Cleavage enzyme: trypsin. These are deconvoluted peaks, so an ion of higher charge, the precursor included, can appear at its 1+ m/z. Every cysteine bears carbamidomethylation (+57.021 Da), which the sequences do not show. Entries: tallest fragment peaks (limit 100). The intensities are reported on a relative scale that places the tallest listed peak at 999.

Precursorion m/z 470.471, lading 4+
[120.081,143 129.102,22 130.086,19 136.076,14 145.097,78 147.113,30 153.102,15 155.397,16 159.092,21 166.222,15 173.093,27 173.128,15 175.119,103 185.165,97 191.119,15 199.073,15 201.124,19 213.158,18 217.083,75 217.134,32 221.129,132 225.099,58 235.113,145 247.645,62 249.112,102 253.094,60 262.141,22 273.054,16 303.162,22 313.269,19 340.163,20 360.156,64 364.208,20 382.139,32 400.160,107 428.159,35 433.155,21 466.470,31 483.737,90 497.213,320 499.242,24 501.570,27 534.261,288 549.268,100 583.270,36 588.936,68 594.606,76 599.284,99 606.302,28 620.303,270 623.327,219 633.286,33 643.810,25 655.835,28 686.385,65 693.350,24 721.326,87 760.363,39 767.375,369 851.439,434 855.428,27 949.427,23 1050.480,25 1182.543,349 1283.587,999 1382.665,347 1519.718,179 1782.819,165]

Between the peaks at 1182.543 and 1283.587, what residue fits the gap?
The residue matching the gap of 101.044 is threonine (T), residue mass 101.048.

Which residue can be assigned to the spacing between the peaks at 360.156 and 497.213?
The two peaks differ by 137.057; this matches histidine (H), residue mass 137.059.

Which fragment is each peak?
120.081 F immonium, 136.076 Y immonium, 173.128 internal VT-CO, 175.119 y1, 199.073 internal TD-H2O, 201.124 internal VT, 217.083 internal TD, 217.134 a2, 225.099 internal DH-CO, 247.645 y3(2+), 249.112 b4(2+), 253.094 internal DH, 303.162 y4-H2O(2+), 340.163 b6-H2O(2+), 360.156 b3, 400.160 internal FDH, 433.155 internal TDTD, 483.737 y7(2+), 497.213 b4, 534.261 y8(2+), 594.606 y14(3+), 606.302 y4-NH3, 623.327 y4, 721.326 y5-NH3, 760.363 y12(2+), 851.439 y6, 1050.480 y8-NH3, 1182.543 y9, 1283.587 y10, 1382.665 y11, 1519.718 y12

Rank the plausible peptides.
PFDHVTDTDIDEYRR
Conf.: secure, 99%
Could also be: none

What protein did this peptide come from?
Uncharacterized protein LOC118278690 isoform X1 (LOC118278690, A0A9R0E6L3, Spodoptera frugiperda), residues 562 to 576 (other genes whose proteins hold it: 2).

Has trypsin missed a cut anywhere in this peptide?
After R14; 1 in total.